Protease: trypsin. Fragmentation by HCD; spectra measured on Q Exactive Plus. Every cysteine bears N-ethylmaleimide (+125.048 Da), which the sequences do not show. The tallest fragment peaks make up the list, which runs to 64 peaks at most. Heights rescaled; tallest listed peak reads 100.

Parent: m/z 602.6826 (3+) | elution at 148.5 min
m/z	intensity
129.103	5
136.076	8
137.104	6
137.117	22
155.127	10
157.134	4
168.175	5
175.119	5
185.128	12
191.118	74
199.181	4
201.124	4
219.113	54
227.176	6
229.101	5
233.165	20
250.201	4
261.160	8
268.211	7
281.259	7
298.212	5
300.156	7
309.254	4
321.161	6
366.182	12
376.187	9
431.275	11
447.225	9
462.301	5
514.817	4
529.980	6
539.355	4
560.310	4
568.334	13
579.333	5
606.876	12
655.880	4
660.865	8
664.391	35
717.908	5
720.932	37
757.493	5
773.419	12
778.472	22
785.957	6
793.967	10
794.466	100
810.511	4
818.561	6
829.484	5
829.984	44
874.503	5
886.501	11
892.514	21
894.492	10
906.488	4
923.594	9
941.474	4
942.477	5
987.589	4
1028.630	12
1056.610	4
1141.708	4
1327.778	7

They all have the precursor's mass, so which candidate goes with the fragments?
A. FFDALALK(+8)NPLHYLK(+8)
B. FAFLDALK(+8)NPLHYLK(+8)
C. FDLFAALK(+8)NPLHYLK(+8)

Choice B, FAFLDALK(+8)NPLHYLK(+8).

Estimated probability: 0.99
Fragment annotation: 136.076 -> imm. Y, 137.117 -> y1-18, 155.127 -> y1, 157.134 -> internal AL-28, 185.128 -> internal AL, 191.118 -> a2, 219.113 -> b2, 233.165 -> internal FL-28, 250.201 -> y2-18, 261.160 -> internal FL, 268.211 -> y2, 300.156 -> internal LDA, 366.182 -> b3, 376.187 -> internal FLD, 431.275 -> y3, 447.225 -> internal AFLD, 514.817 -> y8^2, 529.980 -> y13^3, 568.334 -> y4, 606.876 -> y10^2, 655.880 -> y11-17^2, 664.391 -> y11^2, 720.932 -> y12^2, 778.472 -> y6, 785.957 -> y13-17^2, 794.466 -> y13^2, 829.984 -> y14^2, 892.514 -> y7, 1028.630 -> y8, 1141.708 -> y9, 1327.778 -> y11